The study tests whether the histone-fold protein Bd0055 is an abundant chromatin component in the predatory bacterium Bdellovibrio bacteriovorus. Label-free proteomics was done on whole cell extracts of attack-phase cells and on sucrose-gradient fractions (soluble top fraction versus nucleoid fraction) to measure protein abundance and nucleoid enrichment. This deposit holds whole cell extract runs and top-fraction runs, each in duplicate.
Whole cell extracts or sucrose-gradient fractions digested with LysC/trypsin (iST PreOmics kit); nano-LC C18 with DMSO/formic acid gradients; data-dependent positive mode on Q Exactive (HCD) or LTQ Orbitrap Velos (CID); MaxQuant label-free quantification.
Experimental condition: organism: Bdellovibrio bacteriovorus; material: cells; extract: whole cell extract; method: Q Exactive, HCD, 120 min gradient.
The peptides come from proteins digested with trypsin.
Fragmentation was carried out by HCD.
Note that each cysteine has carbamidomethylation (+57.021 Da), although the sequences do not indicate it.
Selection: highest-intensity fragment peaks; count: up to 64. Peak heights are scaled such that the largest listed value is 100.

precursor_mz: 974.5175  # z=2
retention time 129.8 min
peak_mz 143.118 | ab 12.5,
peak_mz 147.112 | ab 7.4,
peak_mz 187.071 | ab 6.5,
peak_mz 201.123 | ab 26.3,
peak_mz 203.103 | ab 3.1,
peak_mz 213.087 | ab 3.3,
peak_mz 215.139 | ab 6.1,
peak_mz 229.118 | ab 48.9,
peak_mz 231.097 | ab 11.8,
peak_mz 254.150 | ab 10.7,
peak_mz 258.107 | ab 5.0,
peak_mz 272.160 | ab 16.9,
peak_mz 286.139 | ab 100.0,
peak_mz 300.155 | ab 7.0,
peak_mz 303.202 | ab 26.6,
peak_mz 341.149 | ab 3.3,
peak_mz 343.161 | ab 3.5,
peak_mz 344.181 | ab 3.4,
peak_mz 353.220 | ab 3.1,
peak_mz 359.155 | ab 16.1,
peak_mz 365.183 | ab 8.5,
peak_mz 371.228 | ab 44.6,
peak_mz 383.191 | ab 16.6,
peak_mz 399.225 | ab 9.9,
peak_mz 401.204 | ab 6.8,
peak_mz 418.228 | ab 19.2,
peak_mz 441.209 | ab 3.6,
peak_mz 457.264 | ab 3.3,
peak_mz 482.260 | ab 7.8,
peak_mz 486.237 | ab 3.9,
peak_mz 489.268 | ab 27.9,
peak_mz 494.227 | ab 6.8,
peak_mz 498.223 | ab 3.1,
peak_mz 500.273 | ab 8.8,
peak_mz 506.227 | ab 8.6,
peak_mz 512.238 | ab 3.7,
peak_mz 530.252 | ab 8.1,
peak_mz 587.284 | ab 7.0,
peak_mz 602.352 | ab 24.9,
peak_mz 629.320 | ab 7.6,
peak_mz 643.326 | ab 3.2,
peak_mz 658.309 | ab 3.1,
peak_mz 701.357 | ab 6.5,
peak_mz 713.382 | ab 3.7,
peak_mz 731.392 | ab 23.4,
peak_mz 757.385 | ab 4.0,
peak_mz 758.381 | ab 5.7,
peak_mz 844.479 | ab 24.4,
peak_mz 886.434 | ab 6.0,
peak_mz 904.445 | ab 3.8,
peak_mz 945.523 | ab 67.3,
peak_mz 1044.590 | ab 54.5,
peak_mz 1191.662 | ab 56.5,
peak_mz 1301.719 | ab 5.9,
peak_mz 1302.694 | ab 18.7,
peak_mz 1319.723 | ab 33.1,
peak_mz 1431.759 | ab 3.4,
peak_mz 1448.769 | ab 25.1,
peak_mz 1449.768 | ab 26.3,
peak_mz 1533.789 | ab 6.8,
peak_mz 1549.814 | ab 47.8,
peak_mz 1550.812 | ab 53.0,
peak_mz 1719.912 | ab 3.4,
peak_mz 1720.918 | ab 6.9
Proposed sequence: VEGITEQFVTLEIADGVK
Confidence: very strong
Mods: none | Formula: C87H142N20O30 | Calculated monoisotopic mass: 1947.0201 Da | Error: +0.2 ppm | Matched intensity: 90% | Protein: Sec translocon accessory complex subunit YajC (B9G79_08015, A0A1Z3N7U9) | Species: Bdellovibrio bacteriovorus | Precursor neutral mass: 1947.020 Da | Order taken from the database: V1-E2, G16-V17
Fragment ions:
peak_mz 143.118 | ab 12.5 | assignment n/a,
peak_mz 147.112 | ab 7.4 | assignment y1,
peak_mz 187.071 | ab 6.5 | assignment EG internal,
peak_mz 201.123 | ab 26.3 | assignment a2,
peak_mz 203.103 | ab 3.1 | assignment TE-CO internal,
peak_mz 213.087 | ab 3.3 | assignment TE-H2O internal,
peak_mz 215.139 | ab 6.1 | assignment IT internal,
peak_mz 229.118 | ab 48.9 | assignment b2,
peak_mz 231.097 | ab 11.8 | assignment TE internal,
peak_mz 254.150 | ab 10.7 | assignment GIT-H2O internal,
peak_mz 258.107 | ab 5.0 | assignment EQ internal,
peak_mz 272.160 | ab 16.9 | assignment GIT internal,
peak_mz 286.139 | ab 100.0 | assignment b3,
peak_mz 300.155 | ab 7.0 | assignment EGI internal,
peak_mz 303.202 | ab 26.6 | assignment y3,
peak_mz 341.149 | ab 3.3 | assignment TEQ-H2O internal,
peak_mz 343.161 | ab 3.5 | assignment ADGV internal,
peak_mz 344.181 | ab 3.4 | assignment ITE internal,
peak_mz 353.220 | ab 3.1 | assignment n/a,
peak_mz 359.155 | ab 16.1 | assignment TEQ internal,
peak_mz 365.183 | ab 8.5 | assignment n/a,
peak_mz 371.228 | ab 44.6 | assignment a4,
peak_mz 383.191 | ab 16.6 | assignment n/a,
peak_mz 399.225 | ab 9.9 | assignment b4,
peak_mz 401.204 | ab 6.8 | assignment y4-NH3,
peak_mz 418.228 | ab 19.2 | assignment y4,
peak_mz 441.209 | ab 3.6 | assignment n/a,
peak_mz 457.264 | ab 3.3 | assignment TLEI internal,
peak_mz 482.260 | ab 7.8 | assignment b5-H2O,
peak_mz 486.237 | ab 3.9 | assignment n/a,
peak_mz 489.268 | ab 27.9 | assignment y5,
peak_mz 494.227 | ab 6.8 | assignment n/a,
peak_mz 498.223 | ab 3.1 | assignment n/a,
peak_mz 500.273 | ab 8.8 | assignment b5,
peak_mz 506.227 | ab 8.6 | assignment TEQF internal,
peak_mz 512.238 | ab 3.7 | assignment n/a,
peak_mz 530.252 | ab 8.1 | assignment n/a,
peak_mz 587.284 | ab 7.0 | assignment n/a,
peak_mz 602.352 | ab 24.9 | assignment y6,
peak_mz 629.320 | ab 7.6 | assignment b6,
peak_mz 643.326 | ab 3.2 | assignment n/a,
peak_mz 658.309 | ab 3.1 | assignment n/a,
peak_mz 701.357 | ab 6.5 | assignment n/a,
peak_mz 713.382 | ab 3.7 | assignment y7-H2O,
peak_mz 731.392 | ab 23.4 | assignment y7,
peak_mz 757.385 | ab 4.0 | assignment b7,
peak_mz 758.381 | ab 5.7 | assignment n/a,
peak_mz 844.479 | ab 24.4 | assignment y8,
peak_mz 886.434 | ab 6.0 | assignment b8-H2O,
peak_mz 904.445 | ab 3.8 | assignment b8,
peak_mz 945.523 | ab 67.3 | assignment y9,
peak_mz 1044.590 | ab 54.5 | assignment y10,
peak_mz 1191.662 | ab 56.5 | assignment y11,
peak_mz 1301.719 | ab 5.9 | assignment y12-H2O,
peak_mz 1302.694 | ab 18.7 | assignment y12-NH3,
peak_mz 1319.723 | ab 33.1 | assignment y12,
peak_mz 1431.759 | ab 3.4 | assignment y13-NH3,
peak_mz 1448.769 | ab 25.1 | assignment y13,
peak_mz 1449.768 | ab 26.3 | assignment y13 isotope,
peak_mz 1533.789 | ab 6.8 | assignment n/a,
peak_mz 1549.814 | ab 47.8 | assignment y14,
peak_mz 1550.812 | ab 53.0 | assignment y14 isotope,
peak_mz 1719.912 | ab 3.4 | assignment y16,
peak_mz 1720.918 | ab 6.9 | assignment y16 isotope